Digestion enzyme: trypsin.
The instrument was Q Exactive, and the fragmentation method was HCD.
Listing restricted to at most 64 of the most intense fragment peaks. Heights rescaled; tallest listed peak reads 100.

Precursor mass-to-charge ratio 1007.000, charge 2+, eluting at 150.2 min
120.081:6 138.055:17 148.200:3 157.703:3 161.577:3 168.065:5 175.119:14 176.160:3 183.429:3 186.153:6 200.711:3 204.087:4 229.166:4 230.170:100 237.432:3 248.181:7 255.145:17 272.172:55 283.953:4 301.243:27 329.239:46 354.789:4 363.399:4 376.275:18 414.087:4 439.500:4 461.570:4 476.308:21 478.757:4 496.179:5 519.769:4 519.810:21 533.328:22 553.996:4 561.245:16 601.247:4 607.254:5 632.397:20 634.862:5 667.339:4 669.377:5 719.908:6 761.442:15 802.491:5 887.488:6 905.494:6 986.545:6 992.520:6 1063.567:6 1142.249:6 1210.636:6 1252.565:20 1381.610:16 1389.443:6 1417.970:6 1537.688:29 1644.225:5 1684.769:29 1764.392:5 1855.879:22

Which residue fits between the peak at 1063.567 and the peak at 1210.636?
The observed gap, 147.069, agrees with the residue mass of phenylalanine (F), 147.068.

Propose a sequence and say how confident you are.
1. [+229.1629]-VFGVEGSSAFLEC[+57.0215]EPR - high, 99%

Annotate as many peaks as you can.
{"175.119": "y1", "272.172": "y2", "561.245": "y4", "1252.565": "y11", "1381.610": "y12", "1537.688": "y14", "1684.769": "y15", "329.239": "b1", "476.308": "b2", "533.328": "b3", "632.397": "b4", "761.442": "b5", "905.494": "b7", "992.520": "b8", "1063.567": "b9", "1210.636": "b10", "255.145": "y2-17", "887.488": "b7-18", "301.243": "a1", "120.081": "F immonium", "230.170": "tag ion"}

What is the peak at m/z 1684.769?
m/z 1684.769 is due to y15, that is, the last 15 residues (FGVEGSSAFLECEPR), charge 1+.